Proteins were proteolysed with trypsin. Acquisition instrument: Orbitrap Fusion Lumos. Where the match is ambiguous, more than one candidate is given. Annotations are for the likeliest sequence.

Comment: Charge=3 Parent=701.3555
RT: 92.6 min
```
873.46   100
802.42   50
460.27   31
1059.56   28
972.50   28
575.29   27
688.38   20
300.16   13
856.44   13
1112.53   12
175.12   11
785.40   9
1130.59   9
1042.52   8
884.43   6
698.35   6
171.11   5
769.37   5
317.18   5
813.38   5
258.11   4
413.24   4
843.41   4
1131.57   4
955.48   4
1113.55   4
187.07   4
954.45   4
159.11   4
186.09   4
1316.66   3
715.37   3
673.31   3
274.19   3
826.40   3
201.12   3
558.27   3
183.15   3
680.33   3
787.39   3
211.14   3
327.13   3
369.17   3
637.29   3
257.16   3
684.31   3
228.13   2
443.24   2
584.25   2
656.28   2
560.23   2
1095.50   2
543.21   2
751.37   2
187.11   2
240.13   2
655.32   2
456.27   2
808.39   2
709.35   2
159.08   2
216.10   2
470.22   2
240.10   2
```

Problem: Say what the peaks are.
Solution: 175.12: y(1) | 274.19: y(2) | 460.27: y(3) | 575.29: y(4) | 688.38: y(5) | 802.42: y(6) | 873.46: y(7) | 1059.56: y(9) | 1130.59: y(10) | 1316.66: y(12) | 751.37: y(14)²⁺ | 171.11: b(2) | 300.16: b(3) | 413.24: b(4) | 715.37: b(7) | 843.41: b(9) | 257.16: y(2)-NH3 | 443.24: y(3)-NH3 | 558.27: y(4)-NH3 | 785.40: y(6)-NH3 | 856.44: y(7)-NH3 | 769.37: b(8)-NH3 | 826.40: b(9)-NH3 | 954.45: b(10)-H2O | 1112.53: b(12)-H2O | 159.08: int(AS) | 159.11: int(SV-CO) | 186.09: int(NA) | 187.07: int(GE) | 187.11: int(SV) | 201.12: int(LS) | 216.10: int(TN) | 228.13: int(NL) | 240.10: int(AGE-H2O) | 258.11: int(AGE)

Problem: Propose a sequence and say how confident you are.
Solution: IGELSTNAGEASVANLDWVR (firm, 99%)

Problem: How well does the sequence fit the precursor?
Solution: Error +0.3 ppm vs. calculated m/z 701.3553.

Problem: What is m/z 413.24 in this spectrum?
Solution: m/z 413.24, ion b(4), the first 4 residues (IGEL), charge 1+.